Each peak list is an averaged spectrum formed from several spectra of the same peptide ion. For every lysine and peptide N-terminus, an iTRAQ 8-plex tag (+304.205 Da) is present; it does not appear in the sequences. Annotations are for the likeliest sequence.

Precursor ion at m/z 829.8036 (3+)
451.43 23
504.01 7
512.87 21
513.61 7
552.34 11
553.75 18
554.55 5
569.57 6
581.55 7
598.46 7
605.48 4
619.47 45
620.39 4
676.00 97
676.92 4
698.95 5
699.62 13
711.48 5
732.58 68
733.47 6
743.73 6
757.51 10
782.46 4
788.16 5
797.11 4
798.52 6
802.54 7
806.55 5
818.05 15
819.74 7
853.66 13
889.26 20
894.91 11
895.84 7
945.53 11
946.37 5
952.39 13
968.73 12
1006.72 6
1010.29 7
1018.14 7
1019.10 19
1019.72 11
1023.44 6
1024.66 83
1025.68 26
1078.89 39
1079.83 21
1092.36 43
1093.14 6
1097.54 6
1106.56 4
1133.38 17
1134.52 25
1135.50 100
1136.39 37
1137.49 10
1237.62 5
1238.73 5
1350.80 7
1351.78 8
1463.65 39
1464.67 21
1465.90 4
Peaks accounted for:
451.43	y1
552.34	y2
699.62	y3
798.52	y4
1024.66	y6
512.87	y6(2+)
569.57	y7(2+)
1106.56	b8
553.75	b8(2+)
1237.62	b9
619.47	b9(2+)
1350.80	b10
676.00	b10(2+)
1463.65	b11
732.58	b11(2+)
894.91	b14(2+)
968.73	b15(2+)
1019.10	b16(2+)
1006.72	y6-H2O
1010.29	b16-H2O(2+)
1025.68	y6 isotope
1238.73	b9 isotope
1351.78	b10 isotope
1464.67	b11 isotope
Best candidate: WAM(ox)LGVAGMLLPEVFTK - 0.70 / W(ox)AMLGVAGMLLPEVFTK - 0.20 / WAMLGVAGM(ox)LLPEVFTK - 0.05
Source protein: Chlorophyll a-b binding protein 4, chloroplastic (LHCA4, P27521); Organism: Arabidopsis thaliana

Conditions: Species sampled: Arabidopsis thaliana. The peptide ions were fragmented by CID. MS2 resolution: low (0.5 m/z tolerance).